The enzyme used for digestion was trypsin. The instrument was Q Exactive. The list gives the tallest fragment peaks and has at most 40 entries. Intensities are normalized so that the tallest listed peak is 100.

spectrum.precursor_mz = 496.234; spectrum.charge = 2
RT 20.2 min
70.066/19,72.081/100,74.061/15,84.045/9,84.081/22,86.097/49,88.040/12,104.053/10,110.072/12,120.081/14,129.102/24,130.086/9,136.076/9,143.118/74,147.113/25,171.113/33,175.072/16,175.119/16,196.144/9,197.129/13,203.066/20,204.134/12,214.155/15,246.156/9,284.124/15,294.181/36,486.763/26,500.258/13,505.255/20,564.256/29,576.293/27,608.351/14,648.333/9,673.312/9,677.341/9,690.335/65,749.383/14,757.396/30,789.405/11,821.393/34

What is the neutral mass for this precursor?
The calculation (m/z − 1.00728) × 2 returns 990.453 Da.

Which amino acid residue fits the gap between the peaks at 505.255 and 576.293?
Observed difference: 71.038. Matching residue: alanine (A). Residue mass: 71.037.

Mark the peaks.
y1 +R (175.119), y2 +A (246.156), y4 +C[Carbamidomethyl]V (505.255), y5 +A (576.293), y6 +N (690.335), y7 +V (789.405), b2 +DS (203.066), y6-NH3 (673.312), b3-H2O (284.124), a1 (88.040), a2 (175.072), V immonium (72.081)

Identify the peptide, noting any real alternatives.
DSVNAC[Carbamidomethyl]VAR (confident, 99%)

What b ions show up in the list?
b2.

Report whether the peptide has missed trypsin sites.
None were missed.

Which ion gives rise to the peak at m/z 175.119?
It is y1 at m/z 175.119: the last residue (R), charge 1+.